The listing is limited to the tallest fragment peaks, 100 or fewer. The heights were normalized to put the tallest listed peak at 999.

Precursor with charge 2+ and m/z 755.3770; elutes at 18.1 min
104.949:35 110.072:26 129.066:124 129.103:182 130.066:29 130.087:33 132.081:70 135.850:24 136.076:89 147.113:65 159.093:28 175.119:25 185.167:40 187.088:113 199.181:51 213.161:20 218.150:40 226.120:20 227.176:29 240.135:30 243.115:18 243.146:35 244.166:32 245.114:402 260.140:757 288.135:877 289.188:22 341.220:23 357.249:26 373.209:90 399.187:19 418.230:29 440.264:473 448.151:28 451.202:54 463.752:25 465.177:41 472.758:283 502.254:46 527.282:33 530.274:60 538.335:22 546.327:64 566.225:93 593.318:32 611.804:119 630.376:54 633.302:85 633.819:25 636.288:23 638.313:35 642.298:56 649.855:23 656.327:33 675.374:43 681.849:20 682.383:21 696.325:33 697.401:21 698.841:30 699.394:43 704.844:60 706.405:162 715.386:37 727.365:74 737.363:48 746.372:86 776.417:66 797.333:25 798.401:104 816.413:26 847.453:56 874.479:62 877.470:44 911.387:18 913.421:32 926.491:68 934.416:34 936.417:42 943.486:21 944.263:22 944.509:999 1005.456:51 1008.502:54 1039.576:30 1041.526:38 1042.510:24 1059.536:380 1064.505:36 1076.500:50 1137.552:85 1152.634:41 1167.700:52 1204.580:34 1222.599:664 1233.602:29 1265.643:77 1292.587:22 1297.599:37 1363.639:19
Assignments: 147.113 y1 +K | 218.150 y2 +A | 289.188 y3 +A | 418.230 y4 +E | 546.327 y5 +K | 675.374 y6 +E | 776.417 y7 +T | 847.453 y8 +A | 944.509 y9 +P | 472.758 y9²⁺ | 1059.536 y10 +D | 530.274 y10²⁺ | 1222.599 y11 +Y | 611.804 y11²⁺ | 704.844 y12²⁺ +W | 288.135 b2 +TW | 451.202 b3 +Y | 566.225 b4 +D | 1292.587 b11 | 129.103 y1-H2O | 130.087 y1-NH3 | 926.491 y9-H2O | 463.752 y9-H2O²⁺ | 1041.526 y10-H2O | 1042.510 y10-NH3 | 1204.580 y11-H2O | 696.325 y12-NH3²⁺ | 260.140 a2 | 746.372 precursor-H2O²⁺ | 399.187 int PATE | 465.177 int WYD | 527.282 int PATEK | 656.327 int PATEKE | 136.076 Y immonium | 159.093 W immonium
Rank 1: TWYDPATEKEAAK (confidence 90%)
Formula: C68H100N16O23
Monoisotopic mass: 1508.7147 Da
Error: +16.4 ppm
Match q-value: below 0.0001
Measured neutral mass: 1508.739 Da

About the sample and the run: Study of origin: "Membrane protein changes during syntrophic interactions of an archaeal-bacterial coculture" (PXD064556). The study's record names Nitratidesulfovibrio vulgaris str. Hildenborough and Methanococcus maripaludis S2. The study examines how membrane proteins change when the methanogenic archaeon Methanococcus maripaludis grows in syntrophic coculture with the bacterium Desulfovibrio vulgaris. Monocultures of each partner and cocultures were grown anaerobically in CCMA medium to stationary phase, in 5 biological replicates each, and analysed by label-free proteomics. Recorded for this sample: material: whole cells; medium: CCMA medium, anaerobic, 37 °C; time: stationary phase. The proteins had been digested by trypsin. The instrument in this experiment was Orbitrap Exploris 480; ions were fragmented by HCD.